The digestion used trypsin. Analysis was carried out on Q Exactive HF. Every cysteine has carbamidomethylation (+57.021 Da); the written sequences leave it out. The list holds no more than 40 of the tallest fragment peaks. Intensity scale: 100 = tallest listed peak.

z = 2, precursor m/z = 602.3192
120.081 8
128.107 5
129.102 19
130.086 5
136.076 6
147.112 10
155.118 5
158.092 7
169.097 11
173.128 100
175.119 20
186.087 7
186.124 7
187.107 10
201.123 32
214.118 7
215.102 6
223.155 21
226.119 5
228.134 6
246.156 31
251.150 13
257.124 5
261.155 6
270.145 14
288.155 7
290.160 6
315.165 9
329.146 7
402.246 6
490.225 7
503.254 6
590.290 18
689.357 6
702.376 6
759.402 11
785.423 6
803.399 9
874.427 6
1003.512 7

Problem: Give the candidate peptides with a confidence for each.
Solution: SISLNVSNQNK
How sure: 0.99
Other contenders: none

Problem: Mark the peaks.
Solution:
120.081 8 ?
128.107 5 ?
129.102 19 y1-H2O
130.086 5 y1-NH3
136.076 6 ?
147.112 10 y1
155.118 5 ?
158.092 7 ?
169.097 11 int(VS-H2O)
173.128 100 a2
175.119 20 ?
186.087 7 ?
186.124 7 int(NV-CO)
187.107 10 int(VS)
201.123 32 b2
214.118 7 int(NV)
215.102 6 ?
223.155 21 ?
226.119 5 ?
228.134 6 int(LN)
246.156 31 ?
251.150 13 ?
257.124 5 ?
261.155 6 y2
270.145 14 b3-H2O
288.155 7 b3
290.160 6 ?
315.165 9 int(SLN)
329.146 7 ?
402.246 6 ?
490.225 7 ?
503.254 6 y4
590.290 18 y5
689.357 6 y6
702.376 6 ?
759.402 11 ?
785.423 6 ?
803.399 9 y7
874.427 6 ?
1003.512 7 y9